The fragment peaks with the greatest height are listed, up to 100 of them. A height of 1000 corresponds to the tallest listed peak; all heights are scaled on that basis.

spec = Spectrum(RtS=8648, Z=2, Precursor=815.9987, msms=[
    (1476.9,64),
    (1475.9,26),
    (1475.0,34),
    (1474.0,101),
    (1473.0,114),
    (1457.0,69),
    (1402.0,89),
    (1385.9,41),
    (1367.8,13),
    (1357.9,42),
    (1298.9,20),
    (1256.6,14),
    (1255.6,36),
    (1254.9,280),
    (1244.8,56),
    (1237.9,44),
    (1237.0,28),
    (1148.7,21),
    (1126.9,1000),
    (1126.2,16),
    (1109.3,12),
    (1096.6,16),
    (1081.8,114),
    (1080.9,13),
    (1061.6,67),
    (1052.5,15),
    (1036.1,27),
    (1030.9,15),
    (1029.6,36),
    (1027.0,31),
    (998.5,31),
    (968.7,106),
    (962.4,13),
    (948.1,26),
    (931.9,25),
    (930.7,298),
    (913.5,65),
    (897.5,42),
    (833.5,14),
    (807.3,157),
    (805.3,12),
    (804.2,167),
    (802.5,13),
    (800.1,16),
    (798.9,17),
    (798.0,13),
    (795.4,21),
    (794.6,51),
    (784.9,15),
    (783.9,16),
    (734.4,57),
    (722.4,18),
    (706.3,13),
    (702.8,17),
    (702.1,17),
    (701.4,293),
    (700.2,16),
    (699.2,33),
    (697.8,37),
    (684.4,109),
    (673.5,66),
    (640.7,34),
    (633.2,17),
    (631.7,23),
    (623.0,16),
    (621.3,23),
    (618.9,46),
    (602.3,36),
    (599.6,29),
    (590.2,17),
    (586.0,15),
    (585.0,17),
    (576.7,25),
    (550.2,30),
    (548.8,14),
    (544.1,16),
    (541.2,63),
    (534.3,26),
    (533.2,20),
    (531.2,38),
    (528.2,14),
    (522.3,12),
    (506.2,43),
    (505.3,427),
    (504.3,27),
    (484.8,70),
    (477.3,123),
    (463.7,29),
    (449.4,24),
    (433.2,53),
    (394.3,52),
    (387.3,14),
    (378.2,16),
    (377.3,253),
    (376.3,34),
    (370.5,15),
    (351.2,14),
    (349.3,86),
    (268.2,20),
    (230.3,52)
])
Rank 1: (tmt)-FQPVPVALYLVR (confidence 0.99)
PTMs: a TMT 6/10/11-plex tag on the N-terminus
Theoretical neutral mass: 1629.9809 Da
Share of listed intensity explained: 61%
Bond coverage: 10 of 11
From protein: Cell wall regulatory locus protein (PAPYR_3051, A0ABQ8UNN9)
Position in protein: 379-390
Interpreted peaks:
1126.9  y10
505.3  b2
930.7  y8
701.4  b4
1254.9  y11
377.3  b1
807.3  p-H2O^2
477.3  a2
1081.8  b8
684.4  b4-NH3
968.7  b7
349.3  a1
1457.0  b11
673.5  a4
913.5  y8-NH3
1244.8  b9
1237.9  y11-NH3
506.2  b2+i
1357.9  b10
897.5  b6
1029.6  y9
931.9  y8+i
378.2  b1+i

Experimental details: The sample was sourced from Paratrimastix pyriformis. Sample details: material: cells; tmt channels: differential centrifugation subcellular fractions (LOPIT). The peptides come from proteins digested with trypsin. MS/MS on Orbitrap Fusion, fragmentation by CID. Low-resolution MS/MS; allow 0.5 m/z on fragment masses.